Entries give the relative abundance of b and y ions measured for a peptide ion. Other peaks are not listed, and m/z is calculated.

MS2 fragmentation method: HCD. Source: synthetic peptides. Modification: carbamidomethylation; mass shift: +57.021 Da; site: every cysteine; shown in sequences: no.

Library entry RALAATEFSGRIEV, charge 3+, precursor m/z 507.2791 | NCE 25
• [118.086,0.220] y1
• [242.156,0.020] b5++
• [247.129,0.020] y2
• [292.679,0.060] b6++
• [330.687,0.070] y6++
• [341.230,0.020] b3
• [357.201,0.050] b7++
• [404.222,0.280] y7++
• [412.267,0.140] b4
• [430.735,0.030] b8++
• [474.251,0.090] b9++
• [483.304,0.390] b5
• [573.336,0.490] y5
• [580.812,0.080] b11++
• [584.352,0.390] b6
• [637.354,0.140] b12++
• [660.367,0.970] y6
• [701.875,0.470] b13++
• [713.394,1.000] b7
• [807.436,0.690] y7
• [860.462,0.090] b8
• [936.479,0.100] y8

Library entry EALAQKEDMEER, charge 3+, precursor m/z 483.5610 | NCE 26
• [175.119,0.100] y1
• [201.087,0.090] b2
• [282.626,0.020] y4++
• [304.162,0.160] y2
• [433.204,0.230] y3
• [468.708,0.340] y7++
• [532.737,0.210] y8++
• [564.245,0.150] y4
• [568.256,1.000] y9++
• [573.261,0.010] b10++
• [624.798,0.410] y10++
• [660.317,0.070] y11++
• [679.272,0.200] y5
• [808.314,0.250] y6
• [936.409,0.150] y7

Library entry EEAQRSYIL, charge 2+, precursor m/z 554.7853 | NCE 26
• [132.102,0.604] y1
• [245.186,0.461] y2
• [259.092,0.220] b2
• [330.130,0.022] b3
• [351.164,0.022] b6++
• [425.743,0.022] y7++
• [432.696,0.264] b7++
• [489.238,0.121] b8++
• [614.289,0.055] b5
• [651.382,0.143] y5
• [701.321,0.099] b6
• [779.441,0.143] y6
• [850.478,0.483] y7
• [864.385,1.000] b7
• [977.469,0.374] b8
• [979.521,0.022] y8

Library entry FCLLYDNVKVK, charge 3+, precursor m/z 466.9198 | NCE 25
• [147.113,0.110] y1
• [237.176,0.020] y4++
• [246.181,0.080] y2
• [294.197,0.070] y5++
• [308.106,0.640] b2
• [351.711,0.060] y6++
• [374.276,0.150] y3
• [421.190,0.300] b3
• [433.243,0.360] y7++
• [473.345,0.090] y4
• [489.785,0.540] y8++
• [534.274,0.150] b4
• [546.327,1.000] y9++
• [587.388,0.160] y5
• [626.342,0.560] y10++
• [697.338,0.030] b5
• [702.414,0.340] y6
• [812.365,0.030] b6
• [865.478,0.770] y7
• [926.408,0.020] b7
• [978.562,0.220] y8

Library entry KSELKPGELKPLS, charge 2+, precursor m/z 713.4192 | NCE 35
• [216.134,0.095] b2
• [219.134,0.162] y2
• [316.187,1.000] y3
• [345.177,0.176] b3
• [420.745,0.014] y8++
• [444.282,0.149] y4
• [458.261,0.297] b4
• [484.792,0.014] y9++
• [491.782,0.014] b9++
• [555.830,0.108] b10++
• [557.366,0.041] y5
• [586.356,0.554] b5
• [604.356,0.122] b11++
• [649.372,0.027] y12++
• [660.898,0.095] b12++
• [683.409,0.041] b6
• [740.430,0.014] b7
• [743.430,0.014] y7
• [840.483,0.297] y8
• [869.473,0.108] b8
• [968.578,0.081] y9
• [982.557,0.216] b9
• [1081.662,0.027] y10
• [1110.652,0.243] b10
• [1297.736,0.027] y12

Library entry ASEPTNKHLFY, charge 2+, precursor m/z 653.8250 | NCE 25
• [159.076,0.080] b2
• [182.081,0.090] y1
• [288.119,0.060] b3
• [329.150,0.470] y2
• [433.212,0.360] b8++
• [442.234,0.060] y3
• [461.743,0.020] y7++
• [489.754,0.720] b9++
• [510.269,1.000] y8++
• [563.288,0.870] b10++
• [574.790,0.110] y9++
• [579.293,0.080] y4
• [618.306,0.130] y10++
• [707.388,0.040] y5
• [728.357,0.030] b7
• [821.430,0.070] y6
• [865.416,0.090] b8
• [922.478,0.060] y7
• [978.500,0.440] b9
• [1019.531,0.620] y8
• [1125.569,0.020] b10
• [1148.573,0.030] y9

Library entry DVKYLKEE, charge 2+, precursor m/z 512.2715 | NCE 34
• [148.060,0.490] y1
• [215.103,0.300] b2
• [277.103,0.140] y2
• [343.198,0.120] b3
• [405.224,1.000] y6++
• [438.745,0.250] b7++
• [454.758,0.520] y7++
• [506.261,0.390] b4
• [518.282,0.470] y4
• [619.345,0.250] b5
• [681.345,0.970] y5
• [747.440,0.050] b6
• [809.440,0.670] y6
• [876.483,0.050] b7

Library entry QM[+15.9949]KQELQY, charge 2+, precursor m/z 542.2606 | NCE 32
• [182.081,1.000] y1
• [276.101,0.193] b2
• [310.140,0.330] y2
• [331.152,0.068] b5++
• [387.694,0.170] b6++
• [404.196,0.102] b3
• [423.224,0.034] y3
• [451.724,0.136] b7++
• [532.255,0.102] b4
• [552.266,0.011] y4
• [661.297,0.148] b5
• [680.325,0.023] y5
• [774.381,0.227] b6
• [808.420,0.148] y6
• [902.440,0.034] b7
• [955.455,0.045] y7

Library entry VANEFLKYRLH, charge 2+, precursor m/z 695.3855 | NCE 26
• [156.077,1.000] y1
• [171.113,0.092] b2
• [269.161,0.132] y2
• [285.156,0.105] b3
• [414.198,0.145] b4
• [425.262,0.158] y3
• [553.311,0.066] y8++
• [588.325,0.408] y4
• [610.333,0.421] y9++
• [617.851,0.158] b10++
• [645.851,0.250] y10++
• [716.420,0.408] y5
• [829.504,0.303] y6
• [976.573,0.237] y7
• [1105.615,0.066] y8
• [1121.610,0.066] b9
• [1219.658,0.053] y9
• [1234.694,0.145] b10

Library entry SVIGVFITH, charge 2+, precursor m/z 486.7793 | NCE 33
• [156.077,1.000] y1
• [187.108,0.630] b2
• [257.124,0.680] y2
• [308.676,0.050] y5++
• [357.213,0.080] b4
• [370.208,0.190] y3
• [517.277,0.330] y4
• [616.345,0.140] y5
• [673.367,0.710] y6
• [786.451,0.380] y7

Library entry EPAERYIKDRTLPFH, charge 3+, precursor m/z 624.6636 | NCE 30
• [156.077,1.000] y1
• [303.145,0.050] y2
• [385.719,0.100] y6++
• [400.198,0.090] y3
• [507.280,0.010] y8++
• [629.831,0.030] b10++
• [680.354,0.020] b11++
• [723.404,0.050] y11++
• [736.896,0.080] b12++
• [785.423,0.050] b13++
• [823.444,0.040] y13++
• [858.957,0.720] b14++
• [871.970,0.030] y14++
• [1013.553,0.020] y8
• [1102.553,0.040] b9